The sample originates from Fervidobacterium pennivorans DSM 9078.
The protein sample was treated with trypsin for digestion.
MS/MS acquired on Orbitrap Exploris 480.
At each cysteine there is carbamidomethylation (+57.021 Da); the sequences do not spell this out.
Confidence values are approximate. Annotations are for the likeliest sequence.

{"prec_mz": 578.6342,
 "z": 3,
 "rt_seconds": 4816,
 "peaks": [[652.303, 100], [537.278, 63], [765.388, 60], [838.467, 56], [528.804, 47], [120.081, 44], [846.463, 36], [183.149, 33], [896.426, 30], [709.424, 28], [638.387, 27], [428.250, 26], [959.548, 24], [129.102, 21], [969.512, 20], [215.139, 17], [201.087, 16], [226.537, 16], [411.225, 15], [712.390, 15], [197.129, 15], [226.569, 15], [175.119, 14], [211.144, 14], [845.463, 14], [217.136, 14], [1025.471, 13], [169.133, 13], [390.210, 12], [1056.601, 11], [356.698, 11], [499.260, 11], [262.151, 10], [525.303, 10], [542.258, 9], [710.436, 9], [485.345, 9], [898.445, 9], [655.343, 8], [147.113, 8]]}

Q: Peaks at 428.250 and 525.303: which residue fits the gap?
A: They sit 97.053 apart, and that matches proline (P) (residue mass 97.053).

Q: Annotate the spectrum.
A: 175.119 [y1 +R]; 262.151 [y2 +S]; 390.210 [y3 +Q]; 537.278 [y4 +F]; 652.303 [y5 +D]; 765.388 [y6 +L]; 896.426 [y7 +M]; 1025.471 [y8 +E]; 428.250 [b4]; 525.303 [b5 +P]; 638.387 [b6 +L]; 709.424 [b7 +A]; 838.467 [b8 +E]; 969.512 [b9 +M]; 411.225 [b4-17]; 169.133 [VP-28 internal]; 183.149 [PL-28 internal]; 197.129 [VP internal]; 201.087 [AE internal]; 211.144 [PL internal]; 655.343 [PLAEML internal]; 120.081 [Imm-F]

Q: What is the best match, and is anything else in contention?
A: KAEVPLAEMLDFQSR
Conf.: 99%
Competing matches: none

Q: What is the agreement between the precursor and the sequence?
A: The error is -0.6 ppm, given a calculated m/z of 578.6345.

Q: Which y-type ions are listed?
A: y1, y2, y3, y4, y5, y6, y7 and y8.